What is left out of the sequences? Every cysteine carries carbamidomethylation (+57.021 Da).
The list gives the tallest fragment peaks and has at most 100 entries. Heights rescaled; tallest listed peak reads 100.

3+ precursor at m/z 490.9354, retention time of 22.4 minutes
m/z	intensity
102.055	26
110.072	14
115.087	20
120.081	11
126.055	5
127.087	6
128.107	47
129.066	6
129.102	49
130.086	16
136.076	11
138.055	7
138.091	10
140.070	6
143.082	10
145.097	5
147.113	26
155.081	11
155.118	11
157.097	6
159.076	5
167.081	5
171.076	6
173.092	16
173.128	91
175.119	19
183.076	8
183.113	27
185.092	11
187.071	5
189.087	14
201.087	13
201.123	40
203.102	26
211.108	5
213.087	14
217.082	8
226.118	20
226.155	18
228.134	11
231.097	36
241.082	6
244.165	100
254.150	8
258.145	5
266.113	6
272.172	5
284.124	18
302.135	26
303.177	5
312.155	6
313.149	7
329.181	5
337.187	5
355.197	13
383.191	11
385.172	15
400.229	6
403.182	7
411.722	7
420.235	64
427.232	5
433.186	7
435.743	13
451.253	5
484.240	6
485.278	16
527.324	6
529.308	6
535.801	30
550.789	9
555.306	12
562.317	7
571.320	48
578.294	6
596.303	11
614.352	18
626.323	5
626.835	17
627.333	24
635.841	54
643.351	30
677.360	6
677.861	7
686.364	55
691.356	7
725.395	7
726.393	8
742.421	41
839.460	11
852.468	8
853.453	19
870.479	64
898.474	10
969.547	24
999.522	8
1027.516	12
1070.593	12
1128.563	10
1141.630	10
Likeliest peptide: VTEATVQVNREPK
Estimated confidence: 99%
Mods: none
Formula: C62H107N19O22
Theoretical neutral mass: 1469.7838 Da
Error: +0.4 ppm
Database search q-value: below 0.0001
Precursor neutral mass: 1469.784 Da
Residues whose order the peaks leave open: R10-E11
Peak labels: 102.06 imm E | 129.10 y1-H2O | 130.09 y1-NH3 | 145.10 internal AT-CO | 147.11 y1 | 155.08 internal AT-H2O | 173.09 internal AT | 173.13 a2 | 183.08 internal EA-H2O | 183.11 b2-H2O | 201.09 internal EA | 201.12 b2 | 203.10 internal TE-CO | 213.09 internal TE-H2O | 226.16 y2-H2O | 228.13 internal VQ | 231.10 internal TE | 244.17 y2 | 284.12 internal TEA-H2O | 302.14 internal TEA | 312.16 b3-H2O | 329.18 internal TVQ | 355.20 y3-H2O | 383.19 b4-H2O | 403.18 internal TEAT | 427.23 y7-NH3++ | 435.74 y7++ | 484.24 b5-H2O | 485.28 y8++ | 529.31 y4 | 535.80 y9++ | 562.32 y10-H2O++ | 571.32 y10++ | 626.32 y5-NH3 | 626.84 y11-H2O++ | 627.33 y11-NH3++ | 635.84 y11++ | 643.35 y5 | 677.36 y12-H2O++ | 677.86 y12-H2O++ isotope | 686.36 y12++ | 725.40 y6-NH3 | 742.42 y6 | 852.47 y7-H2O | 853.45 y7-NH3 | 870.48 y7 | 969.55 y8 | 1070.59 y9 | 1141.63 y10

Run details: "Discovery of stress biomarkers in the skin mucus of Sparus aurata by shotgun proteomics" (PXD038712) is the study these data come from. The sample was prepared from Sparus aurata. The sample: material: skin mucus; treatment: hypoxia. Digestion: trypsin. The experiment used Q Exactive as its mass spectrometer.